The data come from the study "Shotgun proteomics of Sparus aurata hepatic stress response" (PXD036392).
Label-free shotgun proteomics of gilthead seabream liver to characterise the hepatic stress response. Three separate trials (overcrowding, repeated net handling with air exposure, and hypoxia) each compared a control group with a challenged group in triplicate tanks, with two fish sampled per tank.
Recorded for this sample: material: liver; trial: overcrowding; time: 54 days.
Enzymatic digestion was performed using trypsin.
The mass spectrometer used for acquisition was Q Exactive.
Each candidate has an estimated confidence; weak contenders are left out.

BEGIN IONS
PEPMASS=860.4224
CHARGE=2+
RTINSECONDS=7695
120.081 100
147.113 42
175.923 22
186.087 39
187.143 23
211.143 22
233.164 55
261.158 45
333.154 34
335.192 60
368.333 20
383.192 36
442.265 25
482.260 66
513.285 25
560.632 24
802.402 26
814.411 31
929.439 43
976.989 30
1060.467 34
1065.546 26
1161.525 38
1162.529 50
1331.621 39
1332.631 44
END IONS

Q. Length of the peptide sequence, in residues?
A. 15 residues.

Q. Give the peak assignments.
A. 147.11: y1; 335.19: y3; 482.26: y4; 814.41: y7; 929.44: y8; 1060.47: y9; 1161.53: y10; 1331.62: y12; 261.16: b2; 233.16: a2; 186.09: internal QG; 333.15: internal FQG; 120.08: imm. F; 1162.53: y10 isotope; 1332.63: y12 isotope

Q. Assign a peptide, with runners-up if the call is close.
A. IFQGLTMDQGFFTSK
Confidence in the match: 99%

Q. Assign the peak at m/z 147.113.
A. The peak at m/z 147.113 is the ion y1, which here means the last residue (K), charge 1+.

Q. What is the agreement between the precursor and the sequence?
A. The calculated m/z comes out at 860.4242, for an error of -2.1 ppm.